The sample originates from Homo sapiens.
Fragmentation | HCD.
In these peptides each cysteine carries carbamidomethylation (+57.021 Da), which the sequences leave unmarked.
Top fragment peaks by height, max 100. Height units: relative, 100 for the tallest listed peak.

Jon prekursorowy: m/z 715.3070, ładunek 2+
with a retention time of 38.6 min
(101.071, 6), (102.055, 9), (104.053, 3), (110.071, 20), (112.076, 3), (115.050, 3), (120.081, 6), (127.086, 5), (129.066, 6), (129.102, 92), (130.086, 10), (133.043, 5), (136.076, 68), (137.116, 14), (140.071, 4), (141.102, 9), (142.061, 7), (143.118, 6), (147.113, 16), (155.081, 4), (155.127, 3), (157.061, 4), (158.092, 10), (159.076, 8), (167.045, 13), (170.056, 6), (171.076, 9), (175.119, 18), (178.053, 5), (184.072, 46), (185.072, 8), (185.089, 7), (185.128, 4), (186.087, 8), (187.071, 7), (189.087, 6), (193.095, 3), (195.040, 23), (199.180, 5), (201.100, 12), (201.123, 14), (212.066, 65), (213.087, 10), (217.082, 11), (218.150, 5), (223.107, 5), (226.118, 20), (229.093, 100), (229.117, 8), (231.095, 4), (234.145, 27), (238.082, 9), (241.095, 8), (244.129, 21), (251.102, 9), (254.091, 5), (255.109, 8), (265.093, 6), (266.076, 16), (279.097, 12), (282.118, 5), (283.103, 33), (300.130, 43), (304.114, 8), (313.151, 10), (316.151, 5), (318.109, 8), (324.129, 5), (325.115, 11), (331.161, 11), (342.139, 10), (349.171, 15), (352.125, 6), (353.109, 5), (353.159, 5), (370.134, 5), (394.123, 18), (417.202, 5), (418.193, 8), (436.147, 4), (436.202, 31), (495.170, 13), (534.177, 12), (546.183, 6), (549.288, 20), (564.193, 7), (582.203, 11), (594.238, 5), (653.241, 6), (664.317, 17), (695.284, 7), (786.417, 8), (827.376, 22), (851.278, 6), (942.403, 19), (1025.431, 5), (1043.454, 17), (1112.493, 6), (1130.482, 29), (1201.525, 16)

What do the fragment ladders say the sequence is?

Charge 2+ and m/z 715.3070 put the neutral mass of the precursor at 1428.599 Da.

The y series is read from the C-terminus and starts from water plus a proton (19.018):
y2 234.145: +215.127 = a gap that may be K + S (this step gives no order)
y3 349.171: +115.026 = D
y4 436.202: +87.031 = S
y5 549.288: +113.086 = L/I
y6 664.317: +115.029 = D
y7 827.376: +163.059 = Y
y8 942.403: +115.027 = D
y9 1043.454: +101.051 = T
y10 1130.482: +87.028 = S
y11 1201.525: +71.043 = A
Interval from the last y ion to the full peptide (MH+): 228.08 = a gap that may be M + P, or N + N (this step gives no order)

Take a proton (1.007) as the start and read the b series from the N-terminus:
b2 229.093: +228.086 = a gap that may be M + P, or N + N (this step gives no order)
b3 300.130: +71.037 = A

These singly charged ions give only part of the sequence: [228.086]ASTDYDLSD[215.127]. L is written for L/I.

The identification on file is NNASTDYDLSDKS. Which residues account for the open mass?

NN accounts for the 228.086 gap (calc. 228.086).
KS accounts for the 215.127 gap (calc. 215.127).
The whole peptide comes to 1428.600 Da, against 1428.599 measured.

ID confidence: 0.99
Fragment ions: 234.145: y2 | 349.171: y3 | 436.202: y4 | 549.288: y5 | 664.317: y6 | 827.376: y7 | 942.403: y8 | 1043.454: y9 | 1130.482: y10 | 1201.525: y11 | 229.093: b2 | 300.130: b3 | 331.161: y3-H2O | 418.193: y4-H2O | 1025.431: y9-H2O | 212.066: b2-NH3 | 282.118: b3-H2O | 283.103: b3-NH3 | 370.134: b4-NH3 | 201.100: a2 | 158.092: internal-NA-CO | 159.076: internal-AS | 171.076: internal-ST-H2O | 186.087: internal-NA | 189.087: internal-ST | 201.123: internal-LS | 217.082: internal-TD | 229.117: internal-DL | 244.129: internal-DK | 251.102: internal-DY-CO | 279.097: internal-DY | 304.114: internal-STD | 316.151: internal-DLS | 394.123: internal-DYD | 495.170: internal-TDYD | 136.076: Y immonium